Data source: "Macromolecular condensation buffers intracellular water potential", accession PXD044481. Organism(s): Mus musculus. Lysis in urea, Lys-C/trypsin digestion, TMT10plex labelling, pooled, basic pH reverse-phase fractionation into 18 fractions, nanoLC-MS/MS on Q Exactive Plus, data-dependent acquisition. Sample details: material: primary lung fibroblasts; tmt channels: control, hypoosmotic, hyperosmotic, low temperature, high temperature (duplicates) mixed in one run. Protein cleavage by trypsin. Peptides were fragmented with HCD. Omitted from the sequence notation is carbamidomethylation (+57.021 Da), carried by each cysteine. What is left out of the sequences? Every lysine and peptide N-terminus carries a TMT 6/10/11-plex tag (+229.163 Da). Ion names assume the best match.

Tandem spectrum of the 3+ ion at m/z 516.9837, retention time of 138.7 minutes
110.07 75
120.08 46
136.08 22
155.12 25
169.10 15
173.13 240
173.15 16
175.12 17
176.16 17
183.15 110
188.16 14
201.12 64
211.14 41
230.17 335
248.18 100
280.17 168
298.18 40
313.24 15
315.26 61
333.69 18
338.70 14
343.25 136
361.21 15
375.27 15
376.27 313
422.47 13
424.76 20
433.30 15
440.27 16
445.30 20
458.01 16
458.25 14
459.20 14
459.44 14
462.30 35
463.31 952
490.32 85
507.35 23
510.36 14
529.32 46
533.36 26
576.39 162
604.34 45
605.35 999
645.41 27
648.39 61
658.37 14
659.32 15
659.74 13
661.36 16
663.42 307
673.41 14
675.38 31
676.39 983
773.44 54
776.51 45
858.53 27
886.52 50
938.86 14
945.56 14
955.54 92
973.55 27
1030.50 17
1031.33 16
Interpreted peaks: 120.08 is imm(F); 169.10 is int AP; 173.13 is int LS-CO; 183.15 is int PL-CO; 201.12 is int LS; 211.14 is int PL; 230.17 is cleaved tag; 280.17 is int PLS-H2O; 298.18 is int PLS; 315.26 is a1; 343.25 is b1; 376.27 is y1; 445.30 is y2-H2O; 463.31 is y2; 490.32 is b2; 576.39 is y3; 605.35 is b3; 645.41 is y4-H2O; 648.39 is a4; 658.37 is b4-H2O; 663.42 is y4; 676.39 is b4; 773.44 is b5; 776.51 is y5; 858.53 is a6; 886.52 is b6; 945.56 is a7; 955.54 is b7-H2O; 973.55 is b7
Hits:
#1 LFDAPLSISK [secure, 99%]
Mods: only the fixed ones; Elemental formula: C67[13C]8H123N13[15N]2O19; Precursor mass error: -2.3 ppm; Matched intensity: 87%; Organism: Mus musculus; Precursor neutral mass: 1547.929 Da